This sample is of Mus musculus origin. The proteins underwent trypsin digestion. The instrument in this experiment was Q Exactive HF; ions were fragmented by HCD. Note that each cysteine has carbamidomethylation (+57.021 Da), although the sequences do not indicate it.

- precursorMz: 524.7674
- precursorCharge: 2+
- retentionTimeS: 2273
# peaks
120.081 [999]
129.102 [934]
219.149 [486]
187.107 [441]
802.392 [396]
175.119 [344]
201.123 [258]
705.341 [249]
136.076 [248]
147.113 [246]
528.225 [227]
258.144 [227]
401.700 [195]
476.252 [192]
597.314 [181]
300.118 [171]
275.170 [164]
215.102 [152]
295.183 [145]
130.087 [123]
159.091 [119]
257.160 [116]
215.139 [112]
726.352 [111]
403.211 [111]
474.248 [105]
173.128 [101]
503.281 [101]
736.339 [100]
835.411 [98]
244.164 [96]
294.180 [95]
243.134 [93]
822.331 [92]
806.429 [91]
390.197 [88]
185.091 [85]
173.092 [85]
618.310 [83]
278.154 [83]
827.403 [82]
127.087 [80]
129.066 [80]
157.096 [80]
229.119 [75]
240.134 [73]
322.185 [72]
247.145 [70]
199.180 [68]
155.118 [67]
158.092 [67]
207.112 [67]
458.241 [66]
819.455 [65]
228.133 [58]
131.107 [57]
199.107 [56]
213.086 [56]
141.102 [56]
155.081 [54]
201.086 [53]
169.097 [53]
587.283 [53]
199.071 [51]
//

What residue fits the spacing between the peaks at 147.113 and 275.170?
Peak-to-peak difference 128.057; matches glutamine (Q), residue mass 128.059.

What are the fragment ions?
imm F = 120.081, y1-H2O+ = 129.102, y1-NH3+ = 130.087, y1+ = 147.113, a2+ = 219.149, b2+ = 247.145, y2-H2O+ = 257.160, y2-NH3+ = 258.144, y2+ = 275.170, int(PSD) = 300.118, y3+ = 390.197, y7++ = 401.700, y4+ = 503.281, int(PSDLD) = 528.225, y5+ = 618.310, y6+ = 705.341, y7+ = 802.392

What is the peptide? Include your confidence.
1. VFPSDLDQK [0.99]